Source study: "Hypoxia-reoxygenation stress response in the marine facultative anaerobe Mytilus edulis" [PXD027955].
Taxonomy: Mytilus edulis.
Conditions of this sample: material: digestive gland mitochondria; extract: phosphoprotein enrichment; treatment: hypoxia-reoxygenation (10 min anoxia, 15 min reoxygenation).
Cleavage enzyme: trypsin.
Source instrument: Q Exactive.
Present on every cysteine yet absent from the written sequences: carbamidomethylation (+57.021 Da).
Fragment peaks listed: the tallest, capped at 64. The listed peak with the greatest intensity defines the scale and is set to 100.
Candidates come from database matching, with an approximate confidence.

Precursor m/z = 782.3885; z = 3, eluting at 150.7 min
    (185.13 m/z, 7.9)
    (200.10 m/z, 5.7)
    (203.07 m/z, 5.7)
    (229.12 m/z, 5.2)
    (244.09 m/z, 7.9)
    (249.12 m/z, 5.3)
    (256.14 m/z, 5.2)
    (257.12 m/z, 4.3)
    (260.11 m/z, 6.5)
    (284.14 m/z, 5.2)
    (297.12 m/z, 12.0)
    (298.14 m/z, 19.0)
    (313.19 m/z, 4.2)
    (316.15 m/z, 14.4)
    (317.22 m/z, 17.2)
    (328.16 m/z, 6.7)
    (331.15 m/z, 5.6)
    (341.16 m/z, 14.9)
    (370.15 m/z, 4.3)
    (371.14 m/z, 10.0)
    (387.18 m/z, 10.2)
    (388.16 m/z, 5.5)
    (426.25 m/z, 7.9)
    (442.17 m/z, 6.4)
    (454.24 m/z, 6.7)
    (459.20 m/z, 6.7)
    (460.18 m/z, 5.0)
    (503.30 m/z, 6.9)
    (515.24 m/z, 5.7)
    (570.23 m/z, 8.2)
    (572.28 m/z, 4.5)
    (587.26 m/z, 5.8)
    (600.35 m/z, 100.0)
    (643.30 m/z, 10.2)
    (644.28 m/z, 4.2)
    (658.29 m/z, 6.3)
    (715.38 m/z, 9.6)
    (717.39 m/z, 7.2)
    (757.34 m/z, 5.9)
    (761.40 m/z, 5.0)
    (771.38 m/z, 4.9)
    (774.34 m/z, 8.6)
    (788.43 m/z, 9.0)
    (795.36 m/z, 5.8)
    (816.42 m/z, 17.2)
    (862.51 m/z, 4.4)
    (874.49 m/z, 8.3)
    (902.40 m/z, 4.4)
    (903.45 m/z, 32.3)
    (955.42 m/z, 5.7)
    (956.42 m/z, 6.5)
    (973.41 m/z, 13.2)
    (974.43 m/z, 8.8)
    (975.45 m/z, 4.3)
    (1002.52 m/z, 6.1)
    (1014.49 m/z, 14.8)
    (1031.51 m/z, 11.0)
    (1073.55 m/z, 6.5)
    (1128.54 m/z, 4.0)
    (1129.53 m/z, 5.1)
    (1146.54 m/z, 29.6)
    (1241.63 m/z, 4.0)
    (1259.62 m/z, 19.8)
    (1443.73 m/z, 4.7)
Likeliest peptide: DSIAQQMQAILDQSTDPWGIK (secure)
Modified residues: none
Calculated mass: 2344.1369 Da
Intensity explained: 71%
Backbone bonds with an ion: 16 of 20
Neutral mass: 2344.144 Da
Order not fixed by the main ion series: D1-S2, A9-I10, G19-K21
Peaks accounted for:
| m/z | ion |
|---|---|
| 185.13 | int. IA |
| 200.10 | int. AQ |
| 203.07 | b2 |
| 229.12 | int. LD |
| 244.09 | int. DQ |
| 256.14 | int. PW-28 |
| 257.12 | int. QQ |
| 260.11 | int. QM |
| 284.14 | int. PW |
| 298.14 | b3-18 |
| 313.19 | int. IAQ |
| 316.15 | b3 |
| 317.22 | y3 |
| 328.16 | int. AQQ |
| 341.16 | int. PWG |
| 387.18 | b4 |
| 388.16 | int. QQM |
| 454.24 | int. PWGI |
| 459.20 | int. AQQM |
| 503.30 | y4 |
| 515.24 | b5 |
| 600.35 | y5 |
| 643.30 | b6 |
| 715.38 | y6 |
| 774.34 | b7 |
| 816.42 | y7 |
| 902.40 | b8 |
| 903.45 | y8 |
| 955.42 | b9-18 |
| 956.42 | b9-17 |
| 1014.49 | y9-17 |
| 1031.51 | y9 |
| 1128.54 | y10-18 |
| 1146.54 | y10 |
| 1259.62 | y11 |
| 1443.73 | y13 |